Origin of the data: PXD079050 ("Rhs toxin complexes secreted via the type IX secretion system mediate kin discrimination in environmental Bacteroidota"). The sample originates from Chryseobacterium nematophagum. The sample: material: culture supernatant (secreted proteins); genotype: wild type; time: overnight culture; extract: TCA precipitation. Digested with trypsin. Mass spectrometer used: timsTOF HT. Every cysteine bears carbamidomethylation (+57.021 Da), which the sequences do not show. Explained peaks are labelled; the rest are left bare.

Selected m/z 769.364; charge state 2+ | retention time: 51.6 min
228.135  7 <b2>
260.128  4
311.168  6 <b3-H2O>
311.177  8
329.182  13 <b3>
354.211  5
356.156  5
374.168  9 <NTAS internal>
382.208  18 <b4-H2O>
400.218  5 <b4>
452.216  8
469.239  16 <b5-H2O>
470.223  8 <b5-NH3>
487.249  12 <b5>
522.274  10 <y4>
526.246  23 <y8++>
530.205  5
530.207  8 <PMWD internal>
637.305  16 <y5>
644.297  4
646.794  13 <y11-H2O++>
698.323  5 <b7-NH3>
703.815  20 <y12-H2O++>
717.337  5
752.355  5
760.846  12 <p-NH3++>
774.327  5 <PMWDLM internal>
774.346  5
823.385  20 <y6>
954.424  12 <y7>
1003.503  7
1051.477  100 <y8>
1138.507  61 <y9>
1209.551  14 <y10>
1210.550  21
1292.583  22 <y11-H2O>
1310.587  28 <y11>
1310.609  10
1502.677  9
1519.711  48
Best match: INTASPMWDLMMK (secure)
PTMs: none | Theoretical neutral mass: 1536.7139 Da | Intensity explained: 76% | Organism: Chryseobacterium nematophagum